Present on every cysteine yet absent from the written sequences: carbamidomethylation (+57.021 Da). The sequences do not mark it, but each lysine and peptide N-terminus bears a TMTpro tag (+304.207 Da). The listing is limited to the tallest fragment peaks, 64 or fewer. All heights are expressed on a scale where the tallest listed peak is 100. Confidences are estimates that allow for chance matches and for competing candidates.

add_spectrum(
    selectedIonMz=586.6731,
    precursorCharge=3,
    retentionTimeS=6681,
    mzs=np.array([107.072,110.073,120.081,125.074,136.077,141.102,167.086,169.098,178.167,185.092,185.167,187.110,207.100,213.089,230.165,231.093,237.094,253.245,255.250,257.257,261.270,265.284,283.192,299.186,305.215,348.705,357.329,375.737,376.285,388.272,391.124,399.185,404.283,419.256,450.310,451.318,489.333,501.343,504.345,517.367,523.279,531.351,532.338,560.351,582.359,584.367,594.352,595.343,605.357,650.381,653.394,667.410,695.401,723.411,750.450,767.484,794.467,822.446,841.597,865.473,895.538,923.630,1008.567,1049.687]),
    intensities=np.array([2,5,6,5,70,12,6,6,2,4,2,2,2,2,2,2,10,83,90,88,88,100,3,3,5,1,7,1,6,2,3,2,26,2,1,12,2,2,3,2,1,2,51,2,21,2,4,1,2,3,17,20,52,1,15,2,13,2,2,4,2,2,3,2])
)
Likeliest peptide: VQYVVDPAMK [very strong]
Precursor mass error: -3.9 ppm; Bond coverage: 9 of 9; Order not fixed by the main ion series: none
What each peak is:
451.32 y1
582.36 y2
653.39 y3
750.45 y4
865.47 y5
404.28 b1
532.34 b2
695.40 b3
794.47 b4
1008.57 b6
376.29 a1
504.35 a2
667.41 a3
136.08 Y immonium
305.22 cleaved tag

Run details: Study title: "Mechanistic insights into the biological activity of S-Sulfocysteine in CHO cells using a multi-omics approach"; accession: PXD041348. The biological source of the sample is Cricetulus griseus. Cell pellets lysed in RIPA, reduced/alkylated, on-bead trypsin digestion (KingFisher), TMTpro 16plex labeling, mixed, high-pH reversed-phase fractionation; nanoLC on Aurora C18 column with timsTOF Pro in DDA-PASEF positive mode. Conditions of this sample: run type: fraction series; strain: CHO-K1 GS; material: cells; extract: tryptic peptides, high pH reversed-phase fraction; fraction: fraction 3. The sample was digested using trypsin. Measured on timsTOF Pro.